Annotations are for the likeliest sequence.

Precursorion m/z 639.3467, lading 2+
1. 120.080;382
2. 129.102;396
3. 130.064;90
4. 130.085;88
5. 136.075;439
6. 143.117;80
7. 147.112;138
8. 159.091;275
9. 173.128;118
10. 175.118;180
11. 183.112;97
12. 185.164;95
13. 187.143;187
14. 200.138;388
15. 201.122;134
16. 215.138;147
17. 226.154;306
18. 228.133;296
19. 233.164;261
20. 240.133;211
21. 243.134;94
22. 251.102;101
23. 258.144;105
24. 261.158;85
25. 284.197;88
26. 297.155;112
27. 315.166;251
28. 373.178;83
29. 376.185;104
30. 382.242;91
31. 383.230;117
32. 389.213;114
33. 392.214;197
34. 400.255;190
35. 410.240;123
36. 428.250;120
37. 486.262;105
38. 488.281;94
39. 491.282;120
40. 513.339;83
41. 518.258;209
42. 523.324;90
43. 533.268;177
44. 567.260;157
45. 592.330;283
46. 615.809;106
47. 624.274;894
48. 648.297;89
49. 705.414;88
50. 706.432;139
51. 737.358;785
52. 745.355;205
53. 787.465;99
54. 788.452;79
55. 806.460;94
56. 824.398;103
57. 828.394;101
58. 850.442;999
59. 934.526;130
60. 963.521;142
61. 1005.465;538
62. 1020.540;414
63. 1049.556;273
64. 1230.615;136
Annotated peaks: y1 = 175.118, y4 = 567.260, y5 = 624.274, y6 = 737.358, y7 = 850.442, y8 = 963.521, y9 = 1020.540, b3 = 258.144, b4 = 315.166, b5 = 428.250, b3-H2O = 240.133, b4-H2O = 297.155, b5-H2O = 410.240, b6-H2O = 523.324, a5 = 400.255, int(LGG) = 228.133, int(LGI) = 284.197, imm(Y) = 136.075
Match: GSLGILLGGD[+57.0215]YR [fair, 70%]; or anything else [speculative, 30%]

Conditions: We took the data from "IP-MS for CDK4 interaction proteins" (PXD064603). This one is from Homo sapiens. Peptides were produced with trypsin as the protease. The peptide ions were fragmented by HCD; the mass spectrometer was Orbitrap Fusion Lumos.